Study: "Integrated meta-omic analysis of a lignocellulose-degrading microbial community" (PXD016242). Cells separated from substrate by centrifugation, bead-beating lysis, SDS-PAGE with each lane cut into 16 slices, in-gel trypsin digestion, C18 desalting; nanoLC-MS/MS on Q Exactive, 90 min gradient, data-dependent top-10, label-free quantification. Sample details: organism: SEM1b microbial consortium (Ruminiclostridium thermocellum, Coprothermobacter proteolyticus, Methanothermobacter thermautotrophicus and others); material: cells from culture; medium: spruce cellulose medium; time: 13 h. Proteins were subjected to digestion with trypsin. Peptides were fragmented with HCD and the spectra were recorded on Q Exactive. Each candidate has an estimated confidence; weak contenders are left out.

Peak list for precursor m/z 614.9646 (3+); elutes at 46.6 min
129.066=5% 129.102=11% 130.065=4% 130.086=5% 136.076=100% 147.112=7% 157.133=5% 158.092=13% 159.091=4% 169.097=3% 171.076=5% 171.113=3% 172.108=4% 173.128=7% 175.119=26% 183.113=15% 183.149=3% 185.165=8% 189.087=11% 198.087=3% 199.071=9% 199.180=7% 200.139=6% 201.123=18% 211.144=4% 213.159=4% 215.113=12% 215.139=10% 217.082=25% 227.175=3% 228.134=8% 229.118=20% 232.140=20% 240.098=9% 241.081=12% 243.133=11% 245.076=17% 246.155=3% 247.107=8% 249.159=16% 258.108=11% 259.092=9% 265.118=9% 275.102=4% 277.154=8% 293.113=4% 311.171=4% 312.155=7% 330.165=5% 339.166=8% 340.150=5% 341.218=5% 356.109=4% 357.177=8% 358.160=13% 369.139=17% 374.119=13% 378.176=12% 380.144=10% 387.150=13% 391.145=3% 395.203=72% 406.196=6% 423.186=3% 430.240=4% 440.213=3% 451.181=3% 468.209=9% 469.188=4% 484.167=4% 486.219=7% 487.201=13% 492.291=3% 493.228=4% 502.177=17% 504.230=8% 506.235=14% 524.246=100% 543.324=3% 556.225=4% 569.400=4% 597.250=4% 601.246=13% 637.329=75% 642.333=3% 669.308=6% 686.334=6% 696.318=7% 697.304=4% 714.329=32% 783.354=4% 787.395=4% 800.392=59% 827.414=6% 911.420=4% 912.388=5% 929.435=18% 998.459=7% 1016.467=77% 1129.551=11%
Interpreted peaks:
175.119  y1+
232.140  y2+
395.203  y3+
524.246  y4+
637.329  y5+
800.392  y6+
929.435  y7+
1016.467  y8+
1129.551  y9+
229.118  b2+
358.160  b3+
487.201  b4+
714.329  b6+
827.414  b7+
158.092  y1-NH3+
215.113  y2-NH3+
378.176  y3-NH3+
506.235  y4-H2O+
911.420  y7-H2O+
998.459  y8-H2O+
340.150  b3-H2O+
469.188  b4-H2O+
597.250  b5-H2O+
696.318  b6-H2O+
697.304  b6-NH3+
201.123  a2+
330.165  a3+
686.334  a6+
185.165  int(VI-CO)
189.087  int(SE-CO)
199.071  int(SE-H2O)
200.139  int(QV-CO)
213.159  int(VI)
215.139  int(LE-CO)
217.082  int(SE)
228.134  int(QV)
240.098  int(EQ-H2O)
241.081  int(EE-H2O)
243.133  int(LE)
245.076  int(DE)
249.159  int(YL-CO)
258.108  int(EQ)
259.092  int(EE)
265.118  int(EY-CO)
275.102  int(EY-H2O)
277.154  int(YL)
293.113  int(EY)
339.166  int(EQV-H2O)
341.218  int(QVI)
356.109  int(DEE-H2O)
357.177  int(EQV)
369.139  int(EEQ-H2O)
374.119  int(DEE)
380.144  int(SEY)
387.150  int(EEQ)
406.196  int(EYL)
486.219  int(EEQV)
493.228  int(ISEY)
502.177  int(DEEQ)
136.076  immonium Y
Possible identities: {"LDEEQVISEYLEYGR": "99%"}
Explained intensity: 84%; Source protein: Adenylosuccinate synthetase (purA, A3DK09); Residues: 180-194; Organism: Acetivibrio thermocellus